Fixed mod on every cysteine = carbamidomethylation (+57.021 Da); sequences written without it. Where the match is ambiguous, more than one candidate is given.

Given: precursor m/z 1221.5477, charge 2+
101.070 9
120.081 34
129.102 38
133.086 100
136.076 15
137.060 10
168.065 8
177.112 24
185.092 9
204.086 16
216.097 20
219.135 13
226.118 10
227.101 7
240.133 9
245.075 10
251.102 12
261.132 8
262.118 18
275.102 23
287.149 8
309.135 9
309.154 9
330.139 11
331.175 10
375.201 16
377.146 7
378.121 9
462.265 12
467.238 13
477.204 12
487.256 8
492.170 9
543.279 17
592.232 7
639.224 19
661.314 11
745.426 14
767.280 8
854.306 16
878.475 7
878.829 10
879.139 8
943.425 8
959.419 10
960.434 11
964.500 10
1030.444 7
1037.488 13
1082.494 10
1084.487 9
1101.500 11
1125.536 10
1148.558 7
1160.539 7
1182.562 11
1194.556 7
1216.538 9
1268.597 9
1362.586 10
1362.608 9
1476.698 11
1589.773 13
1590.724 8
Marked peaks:
immonium Q: 101.07
immonium F: 120.08
y2-H2O: 245.08
y3: 378.12
y5: 639.22
y6: 767.28
y7: 854.31
b8: 959.42
b9: 1030.44
b10-NH3: 1084.49
b10: 1101.50
b12: 1362.61
Top hit: ACEKNENLAANFLLSQNFDDE
Probability correct: 90%
Lower-ranked matches: nothing close
Modified residues: only the fixed ones
Monoisotopic mass: 2441.0805 Da
Precursor error: +0.1 ppm
Explained intensity: 18%
Cleavages seen: 8 of 20
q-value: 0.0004
Protein: UV excision repair protein RAD23 homolog A (Rad23a, P54726)
Organism: Mus musculus
Order taken from the database: A1-L8, N11-F12, N17-F18, D19-E21

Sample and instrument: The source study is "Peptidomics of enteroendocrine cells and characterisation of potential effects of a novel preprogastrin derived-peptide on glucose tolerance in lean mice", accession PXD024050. The sample material stems from Mus musculus. The spectra come from peptides that were not subjected to protease digestion. The experiment used Q Exactive as its mass spectrometer.